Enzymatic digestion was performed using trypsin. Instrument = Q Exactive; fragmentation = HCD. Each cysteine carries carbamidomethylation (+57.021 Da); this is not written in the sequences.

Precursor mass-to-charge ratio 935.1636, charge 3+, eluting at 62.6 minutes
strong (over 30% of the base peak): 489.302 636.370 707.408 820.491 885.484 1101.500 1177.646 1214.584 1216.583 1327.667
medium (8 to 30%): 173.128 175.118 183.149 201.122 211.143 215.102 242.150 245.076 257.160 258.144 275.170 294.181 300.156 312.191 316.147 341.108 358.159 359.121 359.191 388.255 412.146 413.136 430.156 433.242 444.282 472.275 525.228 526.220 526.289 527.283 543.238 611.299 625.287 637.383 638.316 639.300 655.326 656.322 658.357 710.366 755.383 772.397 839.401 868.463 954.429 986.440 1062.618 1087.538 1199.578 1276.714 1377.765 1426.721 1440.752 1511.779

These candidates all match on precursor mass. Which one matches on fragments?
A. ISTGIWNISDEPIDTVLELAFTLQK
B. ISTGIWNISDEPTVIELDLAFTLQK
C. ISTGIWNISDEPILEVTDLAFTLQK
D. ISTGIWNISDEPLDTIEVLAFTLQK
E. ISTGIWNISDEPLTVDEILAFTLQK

E: ISTGIWNISDEPLTVDEILAFTLQK. Matches (b and y ions) = 17 for A, 15 for B, 16 for C, 16 for D and 19 for E.

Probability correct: 99%
Interpreted peaks:
| m/z | ion |
|---|---|
| 173.128 | a2 |
| 183.149 | internal PL-CO |
| 201.122 | b2 |
| 211.143 | internal PL |
| 215.102 | internal VD |
| 242.150 | internal LQ |
| 245.076 | internal DE |
| 257.160 | y2-H2O |
| 258.144 | y2-NH3 |
| 275.170 | y2 |
| 294.181 | internal PLT-H2O |
| 312.191 | internal PLT |
| 316.147 | internal ISD |
| 358.159 | internal DEI |
| 359.191 | b4 |
| 388.255 | y3 |
| 433.242 | internal LAFT |
| 444.282 | a5 |
| 472.275 | b5 |
| 489.302 | y4 |
| 526.289 | internal PLTVD |
| 636.370 | y5 |
| 655.326 | internal PLTVDE |
| 658.357 | b6 |
| 707.408 | y6 |
| 772.397 | b7 |
| 820.491 | y7 |
| 868.463 | b8-NH3 |
| 885.484 | b8 |
| 1062.618 | y9 |
| 1087.538 | b10 |
| 1177.646 | y10 |
| 1216.583 | b11 |
| 1276.714 | y11 |
| 1377.765 | y12 |
| 1426.721 | b13 |
Likely co-fragmented peptide: ENDALLIFDEVMTGFR, charge 2, m/z 935.46; its peaks: y1 175.118, b3 359.121, b4 430.156, b5 543.238, y5 611.299, b6 656.322, y6 710.366, y8 954.429, y9 1101.500, y10 1214.584, y11 1327.667, y12 1440.752